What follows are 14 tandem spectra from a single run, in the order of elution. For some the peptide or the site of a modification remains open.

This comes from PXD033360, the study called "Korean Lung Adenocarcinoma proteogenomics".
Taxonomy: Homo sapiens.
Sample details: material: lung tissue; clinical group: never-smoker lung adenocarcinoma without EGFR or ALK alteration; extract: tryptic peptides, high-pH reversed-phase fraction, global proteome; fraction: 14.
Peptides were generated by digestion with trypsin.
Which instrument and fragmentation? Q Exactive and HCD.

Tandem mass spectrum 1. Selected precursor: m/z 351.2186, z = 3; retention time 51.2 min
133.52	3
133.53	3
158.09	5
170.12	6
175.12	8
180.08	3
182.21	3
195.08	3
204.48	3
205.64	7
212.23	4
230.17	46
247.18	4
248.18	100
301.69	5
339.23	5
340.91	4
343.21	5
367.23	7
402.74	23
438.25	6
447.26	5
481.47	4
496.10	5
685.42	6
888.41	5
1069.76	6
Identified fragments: nothing assigned
Best match: no reliable match
Measured neutral mass: 1050.634 Da

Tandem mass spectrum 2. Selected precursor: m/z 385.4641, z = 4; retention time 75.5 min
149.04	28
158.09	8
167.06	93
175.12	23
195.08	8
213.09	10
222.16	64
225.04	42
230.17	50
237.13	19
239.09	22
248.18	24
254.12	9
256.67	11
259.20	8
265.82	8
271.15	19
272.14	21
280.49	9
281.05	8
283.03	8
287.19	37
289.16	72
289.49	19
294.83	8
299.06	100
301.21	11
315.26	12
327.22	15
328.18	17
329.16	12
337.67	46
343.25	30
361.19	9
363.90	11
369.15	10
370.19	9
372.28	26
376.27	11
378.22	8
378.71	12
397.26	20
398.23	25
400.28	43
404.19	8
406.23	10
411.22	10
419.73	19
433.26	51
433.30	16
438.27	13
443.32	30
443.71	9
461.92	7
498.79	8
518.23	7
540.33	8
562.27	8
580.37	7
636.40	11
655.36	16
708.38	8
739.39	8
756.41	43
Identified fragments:
y1-NH3	158.09
y1	175.12
whole tag	230.17
a1	259.20
y2-NH3	272.14
b1	287.19
y2	289.16
b4^2+	327.22
y5-NH3^2+	329.16
y5^2+	337.67
a2	372.28
b2	400.28
y3	404.19
b6^2+	433.26
y7^2+	443.71
b4-NH3	636.40
Best match: [TMT6plex]-GLPRPDNRDNR (95%)
PTMs: a TMT 6/10/11-plex tag on the N-terminus; Theoretical neutral mass: 1537.8276 Da; Matched intensity: 32%; From protein: YLP motif-containing protein 1 (YLPM1, P49750); Residues: 999-1009; Measured neutral mass: 1537.827 Da

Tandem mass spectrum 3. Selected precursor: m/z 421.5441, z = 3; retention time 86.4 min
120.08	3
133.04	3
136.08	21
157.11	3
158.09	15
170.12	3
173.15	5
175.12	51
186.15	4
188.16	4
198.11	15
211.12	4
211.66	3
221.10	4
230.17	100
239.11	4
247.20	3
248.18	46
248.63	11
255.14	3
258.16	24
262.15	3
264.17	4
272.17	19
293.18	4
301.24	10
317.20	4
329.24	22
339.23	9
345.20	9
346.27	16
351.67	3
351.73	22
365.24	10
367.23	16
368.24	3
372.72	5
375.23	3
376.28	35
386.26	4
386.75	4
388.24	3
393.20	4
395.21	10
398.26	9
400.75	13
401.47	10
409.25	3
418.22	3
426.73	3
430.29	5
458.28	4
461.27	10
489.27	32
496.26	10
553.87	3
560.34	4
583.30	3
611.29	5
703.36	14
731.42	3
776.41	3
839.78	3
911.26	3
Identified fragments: nothing assigned
Best match: unidentified
Measured neutral mass: 1261.610 Da

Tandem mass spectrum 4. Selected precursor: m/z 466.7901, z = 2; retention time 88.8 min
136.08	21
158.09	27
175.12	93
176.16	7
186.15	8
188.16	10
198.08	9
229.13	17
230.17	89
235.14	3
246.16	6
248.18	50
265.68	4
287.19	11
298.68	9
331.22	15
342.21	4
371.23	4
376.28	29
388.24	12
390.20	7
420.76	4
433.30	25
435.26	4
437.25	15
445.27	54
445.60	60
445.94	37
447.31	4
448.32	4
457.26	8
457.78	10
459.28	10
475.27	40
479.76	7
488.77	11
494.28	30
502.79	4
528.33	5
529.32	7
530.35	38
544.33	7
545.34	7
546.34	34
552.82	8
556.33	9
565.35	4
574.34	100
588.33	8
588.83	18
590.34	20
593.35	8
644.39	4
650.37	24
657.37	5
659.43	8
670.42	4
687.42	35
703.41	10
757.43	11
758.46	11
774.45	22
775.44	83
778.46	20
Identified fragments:
y1-NH3	158.09
y1	175.12
y2-NH3	229.13
whole tag	230.17
y2	246.16
b1	287.19
y3-NH3	342.21
int(SVIA)	371.23
b2	388.24
b3-H2O	457.26
precursor-H2O^2+	457.78
b3	475.27
y5	545.34
a4	546.34
b4-H2O	556.33
b4	574.34
a5	659.43
b5	687.42
b6	758.46
Best match: [TMT6plex]-GTSVIAR (80%)
Measured neutral mass: 931.566 Da

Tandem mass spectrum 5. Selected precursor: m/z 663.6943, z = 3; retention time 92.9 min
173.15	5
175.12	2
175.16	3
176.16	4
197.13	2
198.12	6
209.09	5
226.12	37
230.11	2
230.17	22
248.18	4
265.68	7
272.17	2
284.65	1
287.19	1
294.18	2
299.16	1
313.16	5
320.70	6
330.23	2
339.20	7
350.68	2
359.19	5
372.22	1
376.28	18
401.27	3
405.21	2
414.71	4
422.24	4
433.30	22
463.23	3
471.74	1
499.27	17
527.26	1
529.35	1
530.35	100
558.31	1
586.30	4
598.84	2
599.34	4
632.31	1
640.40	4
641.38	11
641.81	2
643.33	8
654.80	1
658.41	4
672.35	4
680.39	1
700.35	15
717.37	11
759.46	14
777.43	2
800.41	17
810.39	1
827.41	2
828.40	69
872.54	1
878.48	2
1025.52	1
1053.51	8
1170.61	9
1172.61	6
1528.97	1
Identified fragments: nothing assigned
Best match: no reliable match
Measured neutral mass: 1988.061 Da

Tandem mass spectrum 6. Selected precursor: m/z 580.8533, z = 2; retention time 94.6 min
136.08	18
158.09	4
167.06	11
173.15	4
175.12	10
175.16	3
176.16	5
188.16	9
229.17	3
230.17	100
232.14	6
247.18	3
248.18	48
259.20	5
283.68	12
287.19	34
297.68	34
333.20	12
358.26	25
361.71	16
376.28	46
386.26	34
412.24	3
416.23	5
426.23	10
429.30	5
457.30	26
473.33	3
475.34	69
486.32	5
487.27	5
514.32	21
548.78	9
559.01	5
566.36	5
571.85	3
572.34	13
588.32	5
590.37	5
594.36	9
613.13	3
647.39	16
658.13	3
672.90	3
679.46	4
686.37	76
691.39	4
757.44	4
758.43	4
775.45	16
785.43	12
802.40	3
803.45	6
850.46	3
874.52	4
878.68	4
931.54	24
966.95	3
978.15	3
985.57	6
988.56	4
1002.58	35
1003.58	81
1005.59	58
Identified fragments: nothing assigned
Best match: none found
Measured neutral mass: 1159.692 Da

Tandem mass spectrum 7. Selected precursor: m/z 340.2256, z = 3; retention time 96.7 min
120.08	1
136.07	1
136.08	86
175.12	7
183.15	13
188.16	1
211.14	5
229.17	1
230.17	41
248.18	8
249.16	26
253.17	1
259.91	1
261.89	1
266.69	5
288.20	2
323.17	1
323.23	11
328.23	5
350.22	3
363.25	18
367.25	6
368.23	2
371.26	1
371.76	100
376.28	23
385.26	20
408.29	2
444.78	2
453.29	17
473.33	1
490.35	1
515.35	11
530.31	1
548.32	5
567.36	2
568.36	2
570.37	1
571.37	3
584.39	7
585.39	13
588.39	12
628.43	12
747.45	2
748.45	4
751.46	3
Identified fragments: nothing assigned
Best match: no confident match
Measured neutral mass: 1017.655 Da

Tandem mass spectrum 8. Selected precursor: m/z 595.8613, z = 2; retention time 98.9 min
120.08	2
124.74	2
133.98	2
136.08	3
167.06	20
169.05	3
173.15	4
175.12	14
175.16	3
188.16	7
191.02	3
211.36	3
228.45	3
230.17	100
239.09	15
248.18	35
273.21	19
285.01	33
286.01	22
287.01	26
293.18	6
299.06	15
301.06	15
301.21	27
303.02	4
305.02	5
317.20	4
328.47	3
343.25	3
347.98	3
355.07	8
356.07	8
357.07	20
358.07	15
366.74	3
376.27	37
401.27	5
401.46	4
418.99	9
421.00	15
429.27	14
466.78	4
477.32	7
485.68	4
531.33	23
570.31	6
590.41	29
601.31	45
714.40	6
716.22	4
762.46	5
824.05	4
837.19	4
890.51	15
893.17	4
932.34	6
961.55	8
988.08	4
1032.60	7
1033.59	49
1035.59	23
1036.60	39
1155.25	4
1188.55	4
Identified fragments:
whole tag	230.17
a1	273.21
b1	301.21
y1	376.27
a2	401.27
b2	429.27
y2	477.32
y3	590.41
b4	601.31
b5	714.40
y5	762.46
y6	890.51
Best match: [TMT6plex]-AQGDLTK[TMT6plex] (55%)
Measured neutral mass: 1189.708 Da

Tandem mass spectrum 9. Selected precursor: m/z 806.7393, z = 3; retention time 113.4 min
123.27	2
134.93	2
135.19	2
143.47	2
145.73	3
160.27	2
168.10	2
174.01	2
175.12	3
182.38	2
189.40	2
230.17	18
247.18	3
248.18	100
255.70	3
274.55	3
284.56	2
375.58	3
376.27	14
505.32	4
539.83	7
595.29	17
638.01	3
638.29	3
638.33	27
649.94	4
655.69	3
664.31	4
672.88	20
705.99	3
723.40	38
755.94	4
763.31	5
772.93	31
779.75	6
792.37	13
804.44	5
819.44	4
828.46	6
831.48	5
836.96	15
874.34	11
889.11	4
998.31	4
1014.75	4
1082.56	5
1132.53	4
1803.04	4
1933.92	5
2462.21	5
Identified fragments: nothing assigned
Best match: unassigned
Measured neutral mass: 2417.196 Da

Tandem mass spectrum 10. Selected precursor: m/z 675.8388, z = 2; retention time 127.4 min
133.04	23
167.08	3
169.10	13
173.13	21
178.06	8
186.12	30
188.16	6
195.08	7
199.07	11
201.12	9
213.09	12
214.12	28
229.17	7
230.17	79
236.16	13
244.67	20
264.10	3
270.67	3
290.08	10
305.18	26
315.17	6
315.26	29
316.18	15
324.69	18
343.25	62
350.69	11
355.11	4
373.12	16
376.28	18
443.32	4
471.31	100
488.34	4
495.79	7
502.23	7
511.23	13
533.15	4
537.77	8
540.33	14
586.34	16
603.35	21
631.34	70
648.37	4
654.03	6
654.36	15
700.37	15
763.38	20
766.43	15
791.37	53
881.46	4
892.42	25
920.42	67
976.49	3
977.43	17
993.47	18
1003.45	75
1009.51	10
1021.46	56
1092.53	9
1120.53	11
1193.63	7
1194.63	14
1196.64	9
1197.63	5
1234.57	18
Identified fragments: nothing assigned
Best match: no confident match
Measured neutral mass: 1349.663 Da
Seems to contain ions of: [TMT6plex]-IQDNFEK[TMT6plex] (2+, m/z 676.39): y1 376.28, b2 471.31, b3 586.34, y4 766.43, y5 881.46, b6 976.49, y6 1009.51

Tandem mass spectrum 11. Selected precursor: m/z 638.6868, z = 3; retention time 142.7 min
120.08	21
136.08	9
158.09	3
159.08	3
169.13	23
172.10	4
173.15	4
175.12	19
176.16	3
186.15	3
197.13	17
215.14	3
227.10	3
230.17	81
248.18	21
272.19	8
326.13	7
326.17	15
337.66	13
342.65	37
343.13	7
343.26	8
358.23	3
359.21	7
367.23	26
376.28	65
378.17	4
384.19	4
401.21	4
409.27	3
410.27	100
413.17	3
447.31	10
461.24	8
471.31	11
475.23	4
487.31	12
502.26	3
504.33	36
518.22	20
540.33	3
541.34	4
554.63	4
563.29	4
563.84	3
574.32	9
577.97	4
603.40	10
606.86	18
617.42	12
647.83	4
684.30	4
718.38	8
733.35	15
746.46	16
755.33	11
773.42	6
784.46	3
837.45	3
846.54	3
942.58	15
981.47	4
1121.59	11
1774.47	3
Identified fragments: nothing assigned
Best match: unidentified
Measured neutral mass: 1913.039 Da

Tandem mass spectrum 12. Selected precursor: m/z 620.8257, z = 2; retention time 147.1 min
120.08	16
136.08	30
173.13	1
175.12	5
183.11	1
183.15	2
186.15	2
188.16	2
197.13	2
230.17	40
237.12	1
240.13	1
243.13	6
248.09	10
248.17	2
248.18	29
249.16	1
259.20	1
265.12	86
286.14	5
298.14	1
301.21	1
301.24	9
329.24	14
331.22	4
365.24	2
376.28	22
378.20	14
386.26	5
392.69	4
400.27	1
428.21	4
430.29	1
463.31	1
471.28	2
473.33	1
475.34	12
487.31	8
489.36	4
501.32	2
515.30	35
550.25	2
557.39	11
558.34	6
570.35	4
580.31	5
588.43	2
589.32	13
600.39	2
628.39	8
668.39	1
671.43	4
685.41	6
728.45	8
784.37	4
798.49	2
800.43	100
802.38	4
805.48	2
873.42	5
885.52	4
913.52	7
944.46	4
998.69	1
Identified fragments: nothing assigned
Best match: unassigned
Measured neutral mass: 1239.637 Da

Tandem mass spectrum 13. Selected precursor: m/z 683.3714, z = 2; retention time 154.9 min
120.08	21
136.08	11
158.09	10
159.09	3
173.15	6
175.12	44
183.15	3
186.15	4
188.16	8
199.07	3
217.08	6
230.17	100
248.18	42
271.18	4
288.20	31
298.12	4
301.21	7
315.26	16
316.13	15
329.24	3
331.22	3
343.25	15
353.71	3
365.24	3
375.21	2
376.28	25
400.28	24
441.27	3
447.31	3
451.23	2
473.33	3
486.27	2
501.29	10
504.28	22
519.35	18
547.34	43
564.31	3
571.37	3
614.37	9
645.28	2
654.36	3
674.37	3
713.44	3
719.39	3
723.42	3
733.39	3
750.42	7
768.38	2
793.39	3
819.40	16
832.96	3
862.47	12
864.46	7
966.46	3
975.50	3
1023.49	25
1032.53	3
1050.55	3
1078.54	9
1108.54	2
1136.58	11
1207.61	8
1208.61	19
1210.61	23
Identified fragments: nothing assigned
Best match: unknown
Measured neutral mass: 1364.728 Da

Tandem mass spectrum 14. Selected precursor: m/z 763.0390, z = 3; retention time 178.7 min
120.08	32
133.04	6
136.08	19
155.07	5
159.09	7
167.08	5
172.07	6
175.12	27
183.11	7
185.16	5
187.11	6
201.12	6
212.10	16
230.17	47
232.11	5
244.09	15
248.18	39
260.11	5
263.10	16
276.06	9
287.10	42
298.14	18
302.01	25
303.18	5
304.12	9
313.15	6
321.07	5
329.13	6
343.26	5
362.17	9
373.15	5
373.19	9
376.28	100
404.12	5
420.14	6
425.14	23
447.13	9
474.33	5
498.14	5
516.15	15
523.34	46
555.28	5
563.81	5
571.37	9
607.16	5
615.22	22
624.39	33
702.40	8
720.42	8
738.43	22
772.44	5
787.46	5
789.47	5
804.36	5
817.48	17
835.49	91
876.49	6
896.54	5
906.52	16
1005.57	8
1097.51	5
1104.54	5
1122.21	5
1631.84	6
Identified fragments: nothing assigned
Best match: no peptide assigned
Measured neutral mass: 2286.095 Da